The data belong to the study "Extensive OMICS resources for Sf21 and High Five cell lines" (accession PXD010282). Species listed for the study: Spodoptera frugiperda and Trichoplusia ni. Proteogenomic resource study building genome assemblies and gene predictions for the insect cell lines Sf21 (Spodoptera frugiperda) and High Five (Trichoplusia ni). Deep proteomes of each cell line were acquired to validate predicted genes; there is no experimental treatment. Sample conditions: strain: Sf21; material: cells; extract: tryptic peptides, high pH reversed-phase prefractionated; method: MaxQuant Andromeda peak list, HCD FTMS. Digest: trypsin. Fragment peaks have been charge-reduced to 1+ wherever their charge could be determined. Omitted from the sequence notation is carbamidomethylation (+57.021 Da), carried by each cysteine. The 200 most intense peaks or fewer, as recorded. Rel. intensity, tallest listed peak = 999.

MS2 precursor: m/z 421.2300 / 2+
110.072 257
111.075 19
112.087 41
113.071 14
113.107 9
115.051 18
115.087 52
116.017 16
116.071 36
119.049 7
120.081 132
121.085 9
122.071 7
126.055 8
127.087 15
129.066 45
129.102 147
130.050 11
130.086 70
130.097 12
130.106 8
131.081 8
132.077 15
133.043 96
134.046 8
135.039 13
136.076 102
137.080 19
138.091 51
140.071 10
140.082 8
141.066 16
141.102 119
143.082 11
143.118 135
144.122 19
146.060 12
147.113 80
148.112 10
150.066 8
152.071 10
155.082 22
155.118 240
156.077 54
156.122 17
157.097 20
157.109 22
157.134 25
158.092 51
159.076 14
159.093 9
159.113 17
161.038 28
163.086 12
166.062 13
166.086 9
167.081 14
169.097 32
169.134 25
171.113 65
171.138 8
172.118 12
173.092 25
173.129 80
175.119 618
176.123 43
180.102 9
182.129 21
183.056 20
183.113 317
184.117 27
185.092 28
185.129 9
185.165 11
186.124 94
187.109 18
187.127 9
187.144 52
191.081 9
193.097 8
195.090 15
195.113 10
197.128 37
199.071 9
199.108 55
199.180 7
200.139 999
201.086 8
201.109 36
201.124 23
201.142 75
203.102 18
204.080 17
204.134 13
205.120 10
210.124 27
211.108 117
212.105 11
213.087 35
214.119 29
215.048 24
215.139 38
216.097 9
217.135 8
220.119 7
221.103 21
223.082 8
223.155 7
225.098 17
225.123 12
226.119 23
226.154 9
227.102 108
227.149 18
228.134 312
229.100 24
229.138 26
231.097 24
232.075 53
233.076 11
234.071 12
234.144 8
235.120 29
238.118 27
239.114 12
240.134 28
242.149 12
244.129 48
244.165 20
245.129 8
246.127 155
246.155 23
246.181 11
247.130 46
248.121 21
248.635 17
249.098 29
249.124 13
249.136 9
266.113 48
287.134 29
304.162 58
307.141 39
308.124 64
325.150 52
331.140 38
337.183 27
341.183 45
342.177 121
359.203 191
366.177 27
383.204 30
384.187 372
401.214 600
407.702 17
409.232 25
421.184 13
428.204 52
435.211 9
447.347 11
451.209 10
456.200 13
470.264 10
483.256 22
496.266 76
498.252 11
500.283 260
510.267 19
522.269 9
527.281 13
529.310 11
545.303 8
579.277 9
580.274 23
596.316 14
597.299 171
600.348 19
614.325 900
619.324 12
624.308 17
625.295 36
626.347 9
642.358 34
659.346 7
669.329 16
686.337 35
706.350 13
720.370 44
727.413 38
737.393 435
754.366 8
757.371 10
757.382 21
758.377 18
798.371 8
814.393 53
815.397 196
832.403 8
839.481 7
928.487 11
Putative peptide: NLNVPER
Est. probability: 50%
Alternative assignments: NINVPER 50%
These differ only by I and L, which have the same mass.
Assignments for the leading candidate: 112.087 -> imm R-NH3, 157.109 -> y1-H2O, 158.092 -> y1-NH3, 169.134 -> internal VP-CO, 175.119 -> y1, 176.123 -> y1 iso1, 186.124 -> internal NV-CO, 187.127 -> internal NV-CO iso1, 197.128 -> internal VP, 199.108 -> internal PE-CO, 200.139 -> a2, 210.124 -> b2-H2O, 211.108 -> b2-NH3, 214.119 -> internal NV, 227.102 -> internal PE, 228.134 -> b2, 229.138 -> b2 iso1, 287.134 -> y2-NH3, 304.162 -> y2, 325.150 -> b3-NH3, 342.177 -> b3, 383.204 -> y3-H2O, 384.187 -> y3-NH3, 401.214 -> y3, 483.256 -> y4-NH3, 500.283 -> y4, 596.316 -> y5-H2O, 597.299 -> y5-NH3, 614.325 -> y5, 727.413 -> y6